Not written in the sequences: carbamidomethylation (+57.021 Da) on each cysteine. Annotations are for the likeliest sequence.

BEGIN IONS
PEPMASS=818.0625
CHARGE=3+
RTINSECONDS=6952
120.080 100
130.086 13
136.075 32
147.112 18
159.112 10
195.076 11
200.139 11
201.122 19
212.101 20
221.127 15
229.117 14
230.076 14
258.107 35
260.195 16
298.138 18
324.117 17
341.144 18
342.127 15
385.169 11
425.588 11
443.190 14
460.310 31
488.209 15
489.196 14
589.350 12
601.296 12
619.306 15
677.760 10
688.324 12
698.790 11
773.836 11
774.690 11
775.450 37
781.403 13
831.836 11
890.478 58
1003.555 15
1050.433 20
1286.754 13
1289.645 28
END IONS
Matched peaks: imm F (120.080); y1-17 (130.086); y1 (147.112); LS internal (201.122); DL internal (229.117); ND internal (230.076); b2 (258.107); y2 (260.195); b3-18 (341.144); b3-17 (342.127); y4 (460.310); b4-18 (488.209); b4-17 (489.196); y5 (589.350); b5-18 (601.296); b5 (619.306); b6-18 (688.324); y7 (775.450); y8 (890.478); y9 (1003.555); b9 (1050.433); y12 (1289.645)
Shortlist: {"QETFLSNDDLGDNLDSVESLIK": "99%"}
Monoisotopic mass: 2451.1653 Da
Precursor mass error: +0.2 ppm
Explained intensity: 68%
Residues whose order the peaks leave open: Q1-E2, T3-L5, S6-D9, G11-N13, S16-V17, S19-L20

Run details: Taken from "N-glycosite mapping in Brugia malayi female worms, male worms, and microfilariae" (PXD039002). This sample is of Brugia malayi origin. Experimental condition: material: whole worms; time: adult female; treatment: PNGase F deglycosylation in 18O water; extract: total tryptic peptides (no enrichment). The digest was prepared with trypsin. MS/MS on Q Exactive, fragmentation by HCD.